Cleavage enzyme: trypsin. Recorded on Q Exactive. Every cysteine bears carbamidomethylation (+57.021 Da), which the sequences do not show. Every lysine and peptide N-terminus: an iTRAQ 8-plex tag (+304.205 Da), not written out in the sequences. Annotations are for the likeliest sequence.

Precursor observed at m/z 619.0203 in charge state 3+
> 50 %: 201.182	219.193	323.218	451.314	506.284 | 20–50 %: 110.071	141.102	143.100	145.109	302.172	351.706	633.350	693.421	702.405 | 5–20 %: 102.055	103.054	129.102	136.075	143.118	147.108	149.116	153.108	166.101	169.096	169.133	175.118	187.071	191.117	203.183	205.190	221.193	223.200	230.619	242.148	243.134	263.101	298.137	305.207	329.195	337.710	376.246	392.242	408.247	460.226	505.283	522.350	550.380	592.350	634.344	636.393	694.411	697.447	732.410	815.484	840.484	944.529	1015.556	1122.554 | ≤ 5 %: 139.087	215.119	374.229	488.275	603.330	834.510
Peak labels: y(1) +K (451.314), y(2) +A (522.350), y(3) +N (636.393), y(4) +G (693.421), y(5) +F (840.484), y(11)++ (732.410), b(1) +S (392.242), b(2) +N (506.284), b(3) +P (603.330), b(4) +V (702.405), b(5) +L (815.484), b(6) +E (944.529), b(7) +A (1015.556), b(2)-H2O (488.275), E immonium (102.055), tag ion (305.207)
Leading candidate: SNPVLEAFGNAK
Estimated confidence: 99%
PTMs: only the fixed ones | Explained intensity: 31% | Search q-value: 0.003 | Order not shown by the fragments: none